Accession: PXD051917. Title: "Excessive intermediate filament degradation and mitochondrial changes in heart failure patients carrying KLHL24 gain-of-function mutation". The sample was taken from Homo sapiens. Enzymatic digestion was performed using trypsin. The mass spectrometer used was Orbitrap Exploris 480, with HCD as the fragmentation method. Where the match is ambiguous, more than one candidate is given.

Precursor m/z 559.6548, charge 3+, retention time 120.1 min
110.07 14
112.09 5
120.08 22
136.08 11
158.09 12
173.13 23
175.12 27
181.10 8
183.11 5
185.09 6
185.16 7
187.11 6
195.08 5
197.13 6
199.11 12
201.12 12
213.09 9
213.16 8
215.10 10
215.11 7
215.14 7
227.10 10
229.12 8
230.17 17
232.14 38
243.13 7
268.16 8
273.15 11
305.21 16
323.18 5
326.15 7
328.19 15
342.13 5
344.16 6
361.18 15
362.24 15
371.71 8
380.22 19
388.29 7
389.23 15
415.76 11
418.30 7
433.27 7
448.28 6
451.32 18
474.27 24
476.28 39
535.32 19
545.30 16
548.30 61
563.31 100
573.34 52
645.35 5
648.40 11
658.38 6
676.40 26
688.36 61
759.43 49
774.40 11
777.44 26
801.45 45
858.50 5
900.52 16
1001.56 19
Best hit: [TMTpro]-GNSLTVLDVLEGR
Confidence: 0.99
Modifications: a TMTpro tag on the N-terminus | Error: -0.2 ppm | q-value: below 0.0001 | Protein match: von Willebrand factor A domain-containing protein 8 (VWA8, A3KMH1)
Fragment assignments:
110.07 14 none
112.09 5 imm R-NH3
120.08 22 none
136.08 11 none
158.09 12 y1-NH3
173.13 23 SL-CO internal
175.12 27 y1
181.10 8 y3^2
183.11 5 SL-H2O internal
185.09 6 none
185.16 7 VL-CO internal
187.11 6 DV-CO internal
195.08 5 none
197.13 6 LT-H2O internal
199.11 12 none
201.12 12 SL internal
213.09 9 none
213.16 8 VL internal
215.10 10 DV internal
215.11 7 y2-NH3
215.14 7 LT internal
227.10 10 none
229.12 8 LD internal
230.17 17 none
232.14 38 y2
243.13 7 LE internal
268.16 8 none
273.15 11 none
305.21 16 cleaved tag
323.18 5 none
326.15 7 none
328.19 15 VLD internal
342.13 5 none
344.16 6 y3-NH3
361.18 15 y3
362.24 15 b1
371.71 8 none
380.22 19 none
388.29 7 none
389.23 15 none
415.76 11 none
418.30 7 none
433.27 7 none
448.28 6 a2
451.32 18 none
474.27 24 y4
476.28 39 b2
535.32 19 a3
545.30 16 b3-H2O
548.30 61 none
563.31 100 b3
573.34 52 y5
645.35 5 none
648.40 11 a4
658.38 6 b4-H2O
676.40 26 b4
688.36 61 y6
759.43 49 b5-H2O
774.40 11 none
777.44 26 b5
801.45 45 y7
858.50 5 b6-H2O
900.52 16 y8
1001.56 19 y9